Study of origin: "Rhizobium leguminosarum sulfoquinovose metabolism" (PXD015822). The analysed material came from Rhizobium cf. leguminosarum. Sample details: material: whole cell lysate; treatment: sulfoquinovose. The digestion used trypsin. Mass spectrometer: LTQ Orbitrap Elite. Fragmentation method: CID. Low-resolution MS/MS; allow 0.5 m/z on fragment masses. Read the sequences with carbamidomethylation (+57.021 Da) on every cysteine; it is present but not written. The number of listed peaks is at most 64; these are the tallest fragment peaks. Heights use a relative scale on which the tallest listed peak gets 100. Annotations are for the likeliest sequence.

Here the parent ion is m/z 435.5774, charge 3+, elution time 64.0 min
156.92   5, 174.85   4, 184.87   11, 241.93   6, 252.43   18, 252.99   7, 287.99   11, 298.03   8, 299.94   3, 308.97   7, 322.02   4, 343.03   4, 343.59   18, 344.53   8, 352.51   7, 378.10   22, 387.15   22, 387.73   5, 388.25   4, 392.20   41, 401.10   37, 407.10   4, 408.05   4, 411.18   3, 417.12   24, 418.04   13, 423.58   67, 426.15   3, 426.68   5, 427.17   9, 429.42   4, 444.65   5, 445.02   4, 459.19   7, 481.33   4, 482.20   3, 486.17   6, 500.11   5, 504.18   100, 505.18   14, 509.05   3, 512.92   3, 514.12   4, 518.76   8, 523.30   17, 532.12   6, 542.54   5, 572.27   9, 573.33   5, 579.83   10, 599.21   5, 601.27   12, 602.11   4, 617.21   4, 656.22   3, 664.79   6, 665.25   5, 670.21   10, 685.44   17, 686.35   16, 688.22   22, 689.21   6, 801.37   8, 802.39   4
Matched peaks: y4²⁺ at 252.43, y2 at 287.99, y6-H2O²⁺ at 343.59, b7-H2O²⁺ at 392.20, b7²⁺ at 401.10, y3 at 417.12, b8²⁺ at 444.65, y4 at 504.18, y4 iso1 at 505.18, y9-H2O²⁺ at 523.30, y9²⁺ at 532.12, y10-H2O²⁺ at 579.83, b5 at 601.27, b5 iso1 at 602.11, y5 at 617.21, b6-H2O at 670.21, b6 at 688.22, b6 iso1 at 689.21, b7 at 801.37, b7 iso1 at 802.39
Best match: KLPFDSLSELR
Confidence in the match: almost certain, 99%
Alternatives: none found
Formula: C59H97N15O18
Error: -2.5 ppm
Intensity explained: 51%
Bond coverage: 6 of 10
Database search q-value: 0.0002
Measured neutral mass: 1303.710 Da